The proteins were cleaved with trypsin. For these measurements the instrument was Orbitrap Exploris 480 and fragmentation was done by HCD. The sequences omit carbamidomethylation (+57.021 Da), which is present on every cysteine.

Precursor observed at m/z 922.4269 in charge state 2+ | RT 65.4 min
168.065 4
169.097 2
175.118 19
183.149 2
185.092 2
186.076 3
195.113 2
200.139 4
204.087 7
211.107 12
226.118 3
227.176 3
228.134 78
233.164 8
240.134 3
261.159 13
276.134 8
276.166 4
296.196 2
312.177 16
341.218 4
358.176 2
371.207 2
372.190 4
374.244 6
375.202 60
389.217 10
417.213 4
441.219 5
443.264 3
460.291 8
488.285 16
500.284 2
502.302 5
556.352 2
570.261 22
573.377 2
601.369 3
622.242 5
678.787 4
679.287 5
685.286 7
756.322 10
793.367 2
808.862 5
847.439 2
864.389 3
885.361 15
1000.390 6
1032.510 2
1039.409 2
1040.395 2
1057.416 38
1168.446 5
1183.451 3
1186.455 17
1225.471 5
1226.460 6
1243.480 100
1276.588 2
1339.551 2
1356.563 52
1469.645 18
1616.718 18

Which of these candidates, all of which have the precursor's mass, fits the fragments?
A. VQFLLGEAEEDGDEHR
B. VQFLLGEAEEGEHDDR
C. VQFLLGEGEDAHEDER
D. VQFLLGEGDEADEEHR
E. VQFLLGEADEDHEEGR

Candidate D.

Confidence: 99%
Assignments:
175.118 y1 +R
312.177 y2 +H
441.219 y3 +E
570.261 y4 +E
685.286 y5 +D
756.322 y6 +A
885.361 y7 +E
1000.390 y8 +D
1057.416 y9 +G
1186.455 y10 +E
1243.480 y11 +G
622.242 y11++
1356.563 y12 +L
678.787 y12++
1469.645 y13 +L
1616.718 y14 +F
808.862 y14++
228.134 b2 +VQ
375.202 b3 +F
488.285 b4 +L
601.369 b5 +L
1039.409 y9-H2O
1040.395 y9-NH3
1168.446 y10-H2O
1225.471 y11-H2O
1226.460 y11-NH3
211.107 b2-NH3
358.176 b3-NH3
200.139 a2
460.291 a4
573.377 a5
227.176 internal-LL
233.164 internal-FL-CO
261.159 internal-FL
276.134 internal-QF
374.244 internal-FLL
389.217 internal-QFL
502.302 internal-QFLL
679.287 y12++ isotope